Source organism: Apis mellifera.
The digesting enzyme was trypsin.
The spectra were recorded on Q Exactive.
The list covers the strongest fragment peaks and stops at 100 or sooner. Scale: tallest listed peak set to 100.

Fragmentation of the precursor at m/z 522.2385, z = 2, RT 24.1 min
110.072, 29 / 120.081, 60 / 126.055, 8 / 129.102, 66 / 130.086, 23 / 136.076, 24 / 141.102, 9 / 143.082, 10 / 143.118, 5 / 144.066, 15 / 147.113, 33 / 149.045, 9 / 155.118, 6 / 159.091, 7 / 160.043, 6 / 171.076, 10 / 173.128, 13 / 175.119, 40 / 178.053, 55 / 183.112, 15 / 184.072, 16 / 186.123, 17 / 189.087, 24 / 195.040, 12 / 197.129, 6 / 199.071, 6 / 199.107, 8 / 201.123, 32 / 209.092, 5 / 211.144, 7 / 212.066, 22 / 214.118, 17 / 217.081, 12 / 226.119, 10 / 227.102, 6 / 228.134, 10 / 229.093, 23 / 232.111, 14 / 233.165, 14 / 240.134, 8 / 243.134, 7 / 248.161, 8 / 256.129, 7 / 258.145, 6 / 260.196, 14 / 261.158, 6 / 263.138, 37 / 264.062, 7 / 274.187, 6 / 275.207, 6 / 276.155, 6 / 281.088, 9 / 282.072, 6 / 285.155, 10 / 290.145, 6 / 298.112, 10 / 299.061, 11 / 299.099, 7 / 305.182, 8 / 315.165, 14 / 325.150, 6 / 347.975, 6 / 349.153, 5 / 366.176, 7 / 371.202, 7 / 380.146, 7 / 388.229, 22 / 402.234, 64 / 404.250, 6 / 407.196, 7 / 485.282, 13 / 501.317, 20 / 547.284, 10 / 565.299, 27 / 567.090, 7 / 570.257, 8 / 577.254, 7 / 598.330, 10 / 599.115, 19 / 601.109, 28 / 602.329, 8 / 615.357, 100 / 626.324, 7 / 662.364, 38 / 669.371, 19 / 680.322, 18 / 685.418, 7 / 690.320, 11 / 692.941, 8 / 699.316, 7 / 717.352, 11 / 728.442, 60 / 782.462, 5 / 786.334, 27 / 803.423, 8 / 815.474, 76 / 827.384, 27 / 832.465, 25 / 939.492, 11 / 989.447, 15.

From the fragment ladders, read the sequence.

Precursor (2+) at m/z 522.2385: neutral mass 1042.462 Da.

y ladder as read from the C-terminus, with water plus a proton (19.018) as the base:
y1 147.113: +128.095 = K
y2 248.161: +101.048 = T
y3 305.182: +57.021 = G
y4 402.234: +97.052 = P
y5 565.299: +163.065 = Y
y6 680.322: +115.023 = D
y7 827.384: +147.062 = F
MH+ exceeds the last y ion by 216.09, corresponding to a gap, perhaps D + T, or E + S

Putting the steps together: [216.09 Da]FDYPGTK. This is not a full sequence.

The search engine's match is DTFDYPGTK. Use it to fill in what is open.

DT accounts for the 216.09 gap (calc. 216.075).
Whole peptide: calculated 1042.461 Da, measured 1042.462.

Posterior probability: 99%
What each peak is: imm. F 120.081; y1-H2O 129.102; y1-NH3 130.086; imm. Y 136.076; y1 147.113; a2 189.087; b2-H2O 199.071; b2 217.081; y2 248.161; PGT internal 256.129; y3 305.182; y4 402.234; y5-H2O 547.284; y5 565.299; y6 680.322; y7 827.384